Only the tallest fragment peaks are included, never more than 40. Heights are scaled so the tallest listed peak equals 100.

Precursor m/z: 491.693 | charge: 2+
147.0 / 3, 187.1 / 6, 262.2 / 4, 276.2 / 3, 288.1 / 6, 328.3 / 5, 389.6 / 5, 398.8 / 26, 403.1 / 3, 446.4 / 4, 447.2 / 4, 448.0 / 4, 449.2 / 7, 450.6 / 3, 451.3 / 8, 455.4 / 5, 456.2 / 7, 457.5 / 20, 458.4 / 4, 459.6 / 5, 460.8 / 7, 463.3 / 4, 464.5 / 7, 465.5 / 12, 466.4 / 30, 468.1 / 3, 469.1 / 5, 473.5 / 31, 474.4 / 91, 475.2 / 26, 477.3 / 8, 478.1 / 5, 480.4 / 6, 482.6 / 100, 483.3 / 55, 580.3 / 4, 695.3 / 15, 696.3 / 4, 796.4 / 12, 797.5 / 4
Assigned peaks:
  451.3 y3
  580.3 y4
  695.3 y5
  796.4 y6
  398.8 y6²⁺
  187.1 b2
  288.1 b3
  403.1 b4
  482.6 precursor-H2O²⁺
  696.3 y5 M+1
  797.5 y6 M+1
Best candidate: DATDEEM(+15.99)R
Confidence in the match: 0.95
Alternatives: none
Modifications: oxidation on M7 | Chemical formula: C36H59N11O19S | Explained intensity: 34% | Bonds covered: 4 of 7 | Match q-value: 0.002 | Neutral mass: 981.371 Da | Order not shown by the fragments: D1-A2, E6-R8

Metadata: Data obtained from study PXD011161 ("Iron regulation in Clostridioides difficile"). The analysed material came from Clostridioides difficile 050-P50-2011. The sample: material: cells (cytoplasmic proteome); genotype: wild type; treatment: high iron; dose: 15 µM iron; time: exponential growth phase; medium: Clostridium difficile minimal medium (CDMM). The peptides come from proteins digested with trypsin. Data were collected with CID fragmentation on LTQ Orbitrap Elite. Fragment masses are of low resolution, good to about 0.5 m/z.